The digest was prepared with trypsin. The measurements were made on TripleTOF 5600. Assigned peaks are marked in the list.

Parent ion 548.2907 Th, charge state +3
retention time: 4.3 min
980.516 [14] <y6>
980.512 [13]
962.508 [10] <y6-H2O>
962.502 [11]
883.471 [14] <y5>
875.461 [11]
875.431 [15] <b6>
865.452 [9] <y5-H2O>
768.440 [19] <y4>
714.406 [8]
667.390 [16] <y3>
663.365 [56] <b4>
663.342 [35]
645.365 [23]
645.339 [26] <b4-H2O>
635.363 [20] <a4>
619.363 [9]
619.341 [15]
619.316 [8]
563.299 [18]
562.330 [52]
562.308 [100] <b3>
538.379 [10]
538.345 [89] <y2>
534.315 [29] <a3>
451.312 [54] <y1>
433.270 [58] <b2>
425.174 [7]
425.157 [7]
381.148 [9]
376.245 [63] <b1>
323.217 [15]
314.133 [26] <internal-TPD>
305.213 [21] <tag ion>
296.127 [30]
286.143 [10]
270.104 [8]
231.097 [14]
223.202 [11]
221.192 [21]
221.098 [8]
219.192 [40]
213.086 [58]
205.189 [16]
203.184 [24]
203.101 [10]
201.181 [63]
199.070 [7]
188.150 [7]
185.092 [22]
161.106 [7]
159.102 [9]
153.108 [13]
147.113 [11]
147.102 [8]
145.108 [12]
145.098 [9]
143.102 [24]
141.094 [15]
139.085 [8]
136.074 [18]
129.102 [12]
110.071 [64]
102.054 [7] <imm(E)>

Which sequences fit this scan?
[iTRAQ8plex]-AGETPDTESK[iTRAQ8plex] - 0.90

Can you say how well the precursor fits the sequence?
The theoretical value, m/z 548.2963, yields a relative error of -10.2 ppm.